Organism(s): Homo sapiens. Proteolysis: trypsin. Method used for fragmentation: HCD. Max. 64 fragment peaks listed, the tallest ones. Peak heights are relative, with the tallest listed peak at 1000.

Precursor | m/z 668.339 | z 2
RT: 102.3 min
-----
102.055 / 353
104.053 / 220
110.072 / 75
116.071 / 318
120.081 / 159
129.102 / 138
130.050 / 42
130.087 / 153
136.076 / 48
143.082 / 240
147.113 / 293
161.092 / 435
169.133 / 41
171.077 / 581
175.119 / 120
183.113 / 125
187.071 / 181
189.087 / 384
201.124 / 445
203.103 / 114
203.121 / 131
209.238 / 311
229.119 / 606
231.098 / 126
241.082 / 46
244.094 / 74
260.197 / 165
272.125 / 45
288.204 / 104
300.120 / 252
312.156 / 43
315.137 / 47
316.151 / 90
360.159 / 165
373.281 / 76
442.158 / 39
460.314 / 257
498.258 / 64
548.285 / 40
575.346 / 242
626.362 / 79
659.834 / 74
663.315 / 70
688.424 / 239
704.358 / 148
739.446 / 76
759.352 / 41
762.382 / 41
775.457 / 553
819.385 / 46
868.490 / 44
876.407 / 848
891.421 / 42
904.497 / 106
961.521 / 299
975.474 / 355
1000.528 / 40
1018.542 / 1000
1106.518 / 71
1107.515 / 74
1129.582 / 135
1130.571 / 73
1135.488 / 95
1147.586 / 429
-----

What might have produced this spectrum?
STEGGQ(deam)SLDSLIK (near certain)

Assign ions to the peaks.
{"Imm-E": 102.055, "y1-H2O": 129.102, "y1-NH3": 130.087, "y1": 147.113, "a2": 161.092, "b2-H2O": 171.077, "internal-SL-H2O": 183.113, "internal-EG": 187.071, "b2": 189.087, "internal-SL": 201.124, "internal-TE-CO": 203.103, "internal-LD": 229.119, "internal-TE": 231.098, "internal-EGG": 244.094, "y2": 260.197, "b3-H2O": 300.120, "internal-SLD": 316.151, "y3": 373.281, "y4": 460.314, "y5": 575.346, "y6": 688.424, "y7": 775.457, "y8": 904.497, "y9": 961.521, "y10-H2O": 1000.528, "y10": 1018.542, "y11-H2O": 1129.582, "y11": 1147.586}

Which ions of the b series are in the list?
b2.

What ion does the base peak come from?
The ion y10 gives the peak at m/z 1018.542; it corresponds to the last 10 residues (GGQSLDSLIK), charge 1+.